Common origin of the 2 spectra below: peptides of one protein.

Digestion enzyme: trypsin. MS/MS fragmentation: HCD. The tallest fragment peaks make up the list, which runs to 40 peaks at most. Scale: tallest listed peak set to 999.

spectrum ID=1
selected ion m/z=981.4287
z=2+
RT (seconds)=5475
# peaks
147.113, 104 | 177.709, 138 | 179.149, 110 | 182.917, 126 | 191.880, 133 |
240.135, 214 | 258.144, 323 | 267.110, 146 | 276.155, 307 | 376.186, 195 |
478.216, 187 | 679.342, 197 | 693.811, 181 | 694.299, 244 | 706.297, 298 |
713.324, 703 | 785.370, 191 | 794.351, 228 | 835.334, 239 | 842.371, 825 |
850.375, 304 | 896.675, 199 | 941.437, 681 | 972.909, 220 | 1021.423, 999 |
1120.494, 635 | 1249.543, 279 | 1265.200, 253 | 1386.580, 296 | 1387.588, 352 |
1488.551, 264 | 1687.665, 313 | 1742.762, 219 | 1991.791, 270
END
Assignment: FDIAEHEVWENNSDEK
ID confidence: very strong, 99%
Fragment ions: y1 (147.113), y2-H2O (258.144), int. EH (267.110), y2 (276.155), b3 (376.186), y4 (478.216), y11(2+) (693.811), y6 (706.297), b6 (713.324), y7 (835.334), b7 (842.371), y14(2+) (850.375), b8 (941.437), parent-NH3(2+) (972.909), y8 (1021.423), y9 (1120.494), y10 (1249.543), y11 (1386.580), y11 iso1 (1387.588)

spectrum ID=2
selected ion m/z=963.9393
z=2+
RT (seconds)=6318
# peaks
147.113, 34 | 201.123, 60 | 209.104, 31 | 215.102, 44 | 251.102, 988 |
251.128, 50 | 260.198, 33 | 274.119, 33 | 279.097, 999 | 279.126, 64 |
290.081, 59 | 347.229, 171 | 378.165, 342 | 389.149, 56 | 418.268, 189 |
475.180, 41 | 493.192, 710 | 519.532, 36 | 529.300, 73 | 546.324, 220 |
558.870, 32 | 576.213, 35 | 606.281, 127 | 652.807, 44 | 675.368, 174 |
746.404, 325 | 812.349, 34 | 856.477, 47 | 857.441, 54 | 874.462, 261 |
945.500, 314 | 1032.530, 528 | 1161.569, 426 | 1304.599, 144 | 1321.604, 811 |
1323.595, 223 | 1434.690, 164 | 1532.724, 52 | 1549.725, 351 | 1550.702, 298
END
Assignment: DYVDIC(+57.02)ESAQAEQASLK
ID confidence: very strong, 99%
Fragment ions: y1 (147.113), int. SL (201.123), int. VD (215.102), a2 (251.102), y2 (260.198), b2 (279.097), int. C(+57.02)E (290.081), y3 (347.229), b3 (378.165), int. DIC(+57.02) (389.149), y4 (418.268), b4-H2O (475.180), b4 (493.192), y5-NH3 (529.300), y5 (546.324), b5 (606.281), y6 (675.368), y7 (746.404), y8-NH3 (857.441), y8 (874.462), y9 (945.500), y10 (1032.530), y11 (1161.569), y12 (1321.604), y13 (1434.690), y14 (1549.725)

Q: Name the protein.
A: Uncharacterized protein (Bd2423, Q6MKH0, Bdellovibrio bacteriovorus).

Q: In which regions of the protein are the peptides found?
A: DYVDICESAQAEQASLK (52-68), FDIAEHEVWENNSDEK (163-178).

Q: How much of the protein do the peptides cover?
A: 33 of the 209 residues, or 16%.